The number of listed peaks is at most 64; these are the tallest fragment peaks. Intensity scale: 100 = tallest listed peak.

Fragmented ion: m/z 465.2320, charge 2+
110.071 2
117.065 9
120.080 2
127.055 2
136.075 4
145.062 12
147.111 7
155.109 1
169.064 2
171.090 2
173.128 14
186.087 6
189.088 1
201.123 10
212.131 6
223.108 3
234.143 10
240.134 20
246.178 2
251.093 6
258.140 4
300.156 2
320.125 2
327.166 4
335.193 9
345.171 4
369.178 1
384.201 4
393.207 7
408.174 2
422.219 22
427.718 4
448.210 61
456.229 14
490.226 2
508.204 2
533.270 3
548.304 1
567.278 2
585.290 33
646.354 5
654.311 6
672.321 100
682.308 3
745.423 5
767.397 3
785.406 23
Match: GSLSYSTSK [0.99]
Modifications: none
Chemical formula: C39H64N10O16
Calculated mass: 928.4502 Da
Precursor mass error: -0.8 ppm
Cleavages seen: 7 of 8
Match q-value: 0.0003
Protein: Sushi domain-containing protein (HPBE_LOCUS4419, A0A183FDQ8)
Protein positions: 281-289
Species: Heligmosomoides polygyrus
Measured neutral mass: 928.449 Da
Interpreted peaks:
147.111	y1 +K
234.143	y2 +S
335.193	y3 +T
422.219	y4 +S
585.290	y5 +Y
672.321	y6 +S
785.406	y7 +L
393.207	y7(2+)
145.062	b2 +GS
258.140	b3 +L
345.171	b4 +S
567.278	y5-18
654.311	y6-18
767.397	y7-18
384.201	y7-18(2+)
427.718	y8-18(2+)
240.134	b3-18
327.166	b4-18
490.226	b5-18
117.065	a2
456.229	parent-18(2+)
173.128	internal SL-28
189.088	internal ST
201.123	internal SL
136.075	Imm-Y

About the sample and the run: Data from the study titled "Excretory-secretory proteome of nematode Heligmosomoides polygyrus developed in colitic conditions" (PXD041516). Species: Heligmosomoides polygyrus bakeri. Sample conditions: material: excretory-secretory products; time: L4 stage (6 days post infection). Enzyme used for proteolysis: trypsin. Mass spectrometer: LTQ Orbitrap Elite.